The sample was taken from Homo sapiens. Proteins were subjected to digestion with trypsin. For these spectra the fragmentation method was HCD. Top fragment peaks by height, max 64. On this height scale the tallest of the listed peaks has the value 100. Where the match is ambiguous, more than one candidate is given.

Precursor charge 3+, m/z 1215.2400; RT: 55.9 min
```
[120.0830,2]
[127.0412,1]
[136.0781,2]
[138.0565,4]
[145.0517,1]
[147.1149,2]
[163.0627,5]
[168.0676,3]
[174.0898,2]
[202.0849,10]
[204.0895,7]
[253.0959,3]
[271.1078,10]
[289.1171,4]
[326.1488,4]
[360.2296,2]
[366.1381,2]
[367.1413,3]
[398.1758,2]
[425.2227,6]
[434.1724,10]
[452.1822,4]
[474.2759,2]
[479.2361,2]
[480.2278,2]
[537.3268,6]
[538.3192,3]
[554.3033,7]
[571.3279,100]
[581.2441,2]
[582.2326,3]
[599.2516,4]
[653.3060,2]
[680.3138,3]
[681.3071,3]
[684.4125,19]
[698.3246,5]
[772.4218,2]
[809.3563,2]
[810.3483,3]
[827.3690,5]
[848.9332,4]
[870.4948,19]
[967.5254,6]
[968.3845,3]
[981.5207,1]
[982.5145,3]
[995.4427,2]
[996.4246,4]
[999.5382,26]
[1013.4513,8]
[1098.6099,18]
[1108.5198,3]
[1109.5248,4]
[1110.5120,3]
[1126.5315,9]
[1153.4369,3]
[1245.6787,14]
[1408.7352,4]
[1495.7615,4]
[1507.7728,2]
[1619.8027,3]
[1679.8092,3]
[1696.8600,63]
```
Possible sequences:
#1 [+42.0106]-MSMKEVDEQMLNVQNKNSSYFVEWIPNNVK | moderate
#2 MSMK[+42.0106]EVDEQMLNVQNKNSSYFVEWIPNNVK | very low
Positional isomers that this scan does not fully resolve.
Measured neutral mass: 3642.698 Da
Peak identities under the best match: y5 571.3279 | y14 1696.8600 | y8 999.5382 | y6 684.4125 | y7 870.4948 | y9 1098.6099 | y10 1245.6787 | internal NS 202.0849 | internal NSS-H2O 271.1078 | y5-NH3 554.3033 | internal PNNV 425.2227 | b19-H2O 2+ 1109.5248 | internal PNN 326.1488 | y14 2+ 848.9332 | internal NSSY 452.1822 | internal NSS 289.1171 | y11 1408.7352 | y8-NH3 982.5145 | immonium Y 136.0781 | y3 360.2296 | internal SYF 398.1758 | internal NS-CO 174.0898 | y1 147.1149 | immonium F 120.0830 | y4 474.2759 | y8-H2O 981.5207